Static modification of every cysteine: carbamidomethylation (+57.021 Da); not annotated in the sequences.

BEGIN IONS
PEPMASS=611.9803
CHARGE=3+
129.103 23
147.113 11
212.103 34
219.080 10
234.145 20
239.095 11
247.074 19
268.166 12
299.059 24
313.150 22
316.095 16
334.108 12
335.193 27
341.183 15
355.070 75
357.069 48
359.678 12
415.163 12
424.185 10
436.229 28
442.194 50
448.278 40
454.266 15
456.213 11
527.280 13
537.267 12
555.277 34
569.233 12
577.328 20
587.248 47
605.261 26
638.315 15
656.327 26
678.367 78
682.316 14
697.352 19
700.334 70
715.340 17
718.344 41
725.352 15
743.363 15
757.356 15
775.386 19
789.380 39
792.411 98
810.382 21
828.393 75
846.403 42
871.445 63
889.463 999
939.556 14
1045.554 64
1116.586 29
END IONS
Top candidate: MDSVATLAGVPNTELTSK (prob. 0.99)
Modifications: none
Explained intensity: 83%
Cleavages seen: 13 of 17
Measured neutral mass: 1832.919 Da
Residues whose order the peaks leave open: M1-D2, V4-T6, T13-E14
Marked peaks: y_8 889.463, y_7 792.411, y_6 678.367, b_9-H2O 828.393, b_7-H2O 700.334, y_10 1045.554, y_8-H2O 871.445, internal PNTE 442.194, b_6-H2O 587.248, b_9 846.403, b_7 718.344, y_4 448.278, b_8 789.380, internal PN 212.103, internal PNTEL 555.277, y_11 1116.586, y_8-H2O 2+ 436.229, y_3 335.193, internal PNTELT 656.327, b_6 605.261, y_1-H2O 129.103, internal PNT 313.150, y_2 234.145, b_2 247.074, y_7-NH3 775.386, b_3-H2O 316.095, b_3 334.108, b_4-H2O 415.163, y_1 147.113, a_2 219.080

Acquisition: The study covers Spodoptera frugiperda and Trichoplusia ni. Conditions of this sample: strain: High Five; material: cells; extract: tryptic peptides, high pH reversed-phase prefractionated; method: MaxQuant Andromeda peak list, HCD FTMS. enzyme=trypsin. The software merged each recognised isotope cluster into one peak at charge 1.